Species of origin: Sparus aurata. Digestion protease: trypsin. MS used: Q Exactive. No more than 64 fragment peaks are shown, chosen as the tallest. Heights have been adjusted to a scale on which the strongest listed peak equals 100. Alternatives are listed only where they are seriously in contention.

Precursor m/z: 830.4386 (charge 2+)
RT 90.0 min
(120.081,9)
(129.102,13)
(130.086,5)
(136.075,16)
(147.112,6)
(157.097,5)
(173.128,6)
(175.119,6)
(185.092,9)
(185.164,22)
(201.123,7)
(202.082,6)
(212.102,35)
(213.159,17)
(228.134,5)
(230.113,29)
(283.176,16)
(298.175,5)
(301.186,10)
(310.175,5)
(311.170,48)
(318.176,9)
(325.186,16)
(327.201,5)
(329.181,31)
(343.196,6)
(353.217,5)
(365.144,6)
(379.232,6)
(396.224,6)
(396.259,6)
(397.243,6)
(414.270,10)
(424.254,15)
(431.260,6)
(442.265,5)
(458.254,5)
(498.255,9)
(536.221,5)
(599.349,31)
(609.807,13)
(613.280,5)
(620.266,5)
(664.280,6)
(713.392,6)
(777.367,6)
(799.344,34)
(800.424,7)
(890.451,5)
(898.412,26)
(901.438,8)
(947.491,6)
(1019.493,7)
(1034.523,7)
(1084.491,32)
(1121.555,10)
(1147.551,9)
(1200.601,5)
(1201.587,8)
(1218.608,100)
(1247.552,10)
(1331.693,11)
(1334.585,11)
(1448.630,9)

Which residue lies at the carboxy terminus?
That is lysine (K).

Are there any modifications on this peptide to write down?
Negative.

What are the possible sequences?
GATVLPSSFSNPALGNK
How sure: 99%
Alternative assignments: none in contention

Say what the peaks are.
y1+ at 147.112, y3+ at 318.176, y4+ at 431.260, y6+ at 599.349, y8+ at 800.424, y10+ at 1034.523, y11+ at 1121.555, y12+ at 1218.608, y12++ at 609.807, y13+ at 1331.693, b3+ at 230.113, b4+ at 329.181, b5+ at 442.265, y1-H2O+ at 129.102, y1-NH3+ at 130.086, y12-H2O+ at 1200.601, y12-NH3+ at 1201.587, b3-H2O+ at 212.102, b4-H2O+ at 311.170, b5-H2O+ at 424.254, a4+ at 301.186, a5+ at 414.270, internal PS-CO at 157.097, internal TV-CO at 173.128, internal PS at 185.092, internal TV at 201.123, internal SN at 202.082, internal LPS at 298.175, internal NPAL at 396.224, internal VLPS at 397.243, internal PSSFSN at 620.266, imm(F) at 120.081
Looks chimeric with: VLNSYWVGEDSTYK [z=2] - b2+ at 213.159, y2+ at 310.175, b3+ at 327.201, y4+ at 498.255, y5+ at 613.280, y7+ at 799.344, y8+ at 898.412, y9+ at 1084.491, y10+ at 1247.552, y11+ at 1334.585, y12+ at 1448.630